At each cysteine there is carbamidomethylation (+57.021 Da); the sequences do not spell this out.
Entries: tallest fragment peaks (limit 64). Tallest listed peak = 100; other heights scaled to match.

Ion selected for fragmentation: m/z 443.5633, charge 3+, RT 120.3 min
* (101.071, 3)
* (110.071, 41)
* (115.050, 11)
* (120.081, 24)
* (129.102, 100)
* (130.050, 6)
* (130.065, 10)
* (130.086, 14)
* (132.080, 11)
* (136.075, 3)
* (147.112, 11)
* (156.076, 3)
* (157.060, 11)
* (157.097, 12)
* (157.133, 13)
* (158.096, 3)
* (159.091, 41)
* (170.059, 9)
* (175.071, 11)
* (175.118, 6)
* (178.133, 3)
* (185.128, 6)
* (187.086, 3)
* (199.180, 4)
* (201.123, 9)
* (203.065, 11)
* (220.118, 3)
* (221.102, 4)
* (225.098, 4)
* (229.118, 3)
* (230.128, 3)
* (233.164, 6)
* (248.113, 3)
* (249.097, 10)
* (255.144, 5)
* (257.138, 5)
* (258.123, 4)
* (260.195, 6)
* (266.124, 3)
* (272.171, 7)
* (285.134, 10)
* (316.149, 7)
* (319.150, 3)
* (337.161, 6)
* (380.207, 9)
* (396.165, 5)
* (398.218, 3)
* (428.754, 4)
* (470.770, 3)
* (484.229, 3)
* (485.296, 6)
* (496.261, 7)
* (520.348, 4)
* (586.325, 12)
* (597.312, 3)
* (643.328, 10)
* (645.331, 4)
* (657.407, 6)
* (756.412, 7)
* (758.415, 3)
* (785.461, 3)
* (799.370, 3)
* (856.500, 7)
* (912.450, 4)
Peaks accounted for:
175.118 → y1
272.171 → y2
496.261 → y4
643.328 → y5
756.412 → y6
470.770 → y8²⁺
203.065 → b2
255.144 → y2-NH3
175.071 → a2
110.071 → imm(H)
120.081 → imm(F)
159.091 → imm(W)
Ranked matches: {"DSWAILFSHPR": "99%"}
Modifications: none
Explained intensity: 30%
Observed mass: 1327.668 Da
Order taken from the database: D1-S2, A4-I5, S8-H9
Likely co-fragmented peptide: GVSDLAQHFLLK (3+, m/z 443.25): y1 147.112, b2 157.097, y2 260.195, y4 520.348, y5 657.407, y6 785.461, y7 856.500

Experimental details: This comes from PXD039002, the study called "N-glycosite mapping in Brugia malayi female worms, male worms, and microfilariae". Organism of origin: Brugia malayi. Conditions of this sample: material: microfilariae; time: microfilariae; treatment: PNGase F deglycosylation in 18O water; extract: total tryptic peptides (no enrichment). The proteins underwent trypsin digestion. MS instrument: Q Exactive | fragmentation: HCD.